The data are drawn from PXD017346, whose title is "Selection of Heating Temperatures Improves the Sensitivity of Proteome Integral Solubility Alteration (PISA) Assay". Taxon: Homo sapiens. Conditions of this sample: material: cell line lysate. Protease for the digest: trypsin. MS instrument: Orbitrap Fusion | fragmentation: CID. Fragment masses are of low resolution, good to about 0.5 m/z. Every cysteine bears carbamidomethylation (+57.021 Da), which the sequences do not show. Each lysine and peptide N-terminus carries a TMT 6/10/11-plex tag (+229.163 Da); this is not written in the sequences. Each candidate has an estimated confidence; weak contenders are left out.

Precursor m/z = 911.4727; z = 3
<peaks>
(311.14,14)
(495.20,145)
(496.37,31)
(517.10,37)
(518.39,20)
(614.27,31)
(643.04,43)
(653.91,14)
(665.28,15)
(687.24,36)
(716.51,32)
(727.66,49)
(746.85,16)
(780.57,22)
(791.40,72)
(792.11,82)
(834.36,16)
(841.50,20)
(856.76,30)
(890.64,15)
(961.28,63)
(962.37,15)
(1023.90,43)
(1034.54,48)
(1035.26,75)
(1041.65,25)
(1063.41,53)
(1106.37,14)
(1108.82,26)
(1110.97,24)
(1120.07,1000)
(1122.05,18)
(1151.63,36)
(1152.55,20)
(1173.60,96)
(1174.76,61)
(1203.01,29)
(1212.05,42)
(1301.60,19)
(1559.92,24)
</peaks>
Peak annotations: 311.14 (y2 +YE), 495.20 (y4 +PS), 1173.60 (y10), 1301.60 (y11 +Q), 727.66 (b5), 1041.65 (b8 +NSL), 716.51 (b11^2+ +QDF), 1559.92 (b12 +Q), 780.57 (b12^2+), 961.28 (b15^2+ +PE(na)L), 1034.54 (b16^2+ +F), 1120.07 (b18^2+ +GL), 1151.63 (b9-18), 496.37 (y4 M+1), 1152.55 (b9-18 M+1), 1174.76 (y10 M+1)
Candidate sequences: {"ATLVLNSLQDFQPELFGLPSYE plus a sodium ion in place of a proton (+21.982 Da), site not determined": 0.40}